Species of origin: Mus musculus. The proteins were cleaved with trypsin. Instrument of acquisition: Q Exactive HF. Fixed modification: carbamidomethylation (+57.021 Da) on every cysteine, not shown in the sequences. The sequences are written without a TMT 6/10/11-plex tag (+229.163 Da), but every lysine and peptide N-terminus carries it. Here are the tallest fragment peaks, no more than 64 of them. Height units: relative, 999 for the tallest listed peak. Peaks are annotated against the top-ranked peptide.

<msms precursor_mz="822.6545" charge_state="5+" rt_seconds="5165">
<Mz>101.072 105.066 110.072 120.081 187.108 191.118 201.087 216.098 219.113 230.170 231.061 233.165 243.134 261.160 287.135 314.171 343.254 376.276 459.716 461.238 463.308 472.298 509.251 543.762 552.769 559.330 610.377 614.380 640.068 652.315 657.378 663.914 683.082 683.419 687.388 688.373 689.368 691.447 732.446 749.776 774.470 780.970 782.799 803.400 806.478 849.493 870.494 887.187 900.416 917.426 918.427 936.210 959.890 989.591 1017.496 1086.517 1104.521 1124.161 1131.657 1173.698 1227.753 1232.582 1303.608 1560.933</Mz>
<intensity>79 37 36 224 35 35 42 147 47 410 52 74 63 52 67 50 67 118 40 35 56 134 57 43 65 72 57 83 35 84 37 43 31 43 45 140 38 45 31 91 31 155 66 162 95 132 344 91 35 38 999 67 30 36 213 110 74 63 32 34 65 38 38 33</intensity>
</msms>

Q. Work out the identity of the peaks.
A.
376.276  y1
463.308  y2
610.377  y3
870.494  y5
1227.753  y6
614.380  y6(2+)
663.914  y7(2+)
732.446  y8(2+)
1560.933  y9
780.970  y9(2+)
640.068  y10(3+)
683.082  y11(3+)
1124.161  y13(2+)
749.776  y13(3+)
1173.698  y14(2+)
782.799  y14(3+)
806.478  y15(3+)
849.493  y16(3+)
887.187  y17(3+)
936.210  y18(3+)
959.890  y19(3+)
343.254  b1
472.298  b2
559.330  b3
688.373  b4
803.400  b5
918.427  b6
1017.496  b7
1104.521  b8
1232.582  b9
900.416  b6-H2O
1086.517  b8-H2O
187.108  int. VS
191.118  int. AF-CO
201.087  int. EA
216.098  int. SQ
219.113  int. AF
231.061  int. DD
233.165  int. FL-CO
243.134  int. LE
261.160  int. FL
287.135  int. SQA
314.171  int. LEA
461.238  int. AFLE
687.388  int. AEEK
691.447  int. KPHV
101.072  imm(Q)
110.072  imm(H)
120.081  imm(F)
230.170  intact tag
683.419  y11(3+) isotope

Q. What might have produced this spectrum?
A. LESEDDVSQAFLEAVAEEKPHVKPYFSK
Confidence in the match: high, 99%
Other possibilities: none in contention

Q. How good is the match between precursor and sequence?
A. Error +4.4 ppm vs. calculated m/z 822.6509.

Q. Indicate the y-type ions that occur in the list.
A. y1, y2, y3, y5, y6, y7, y8, y9, y10, y11, y13, y14, y15, y16, y17, y18 and y19.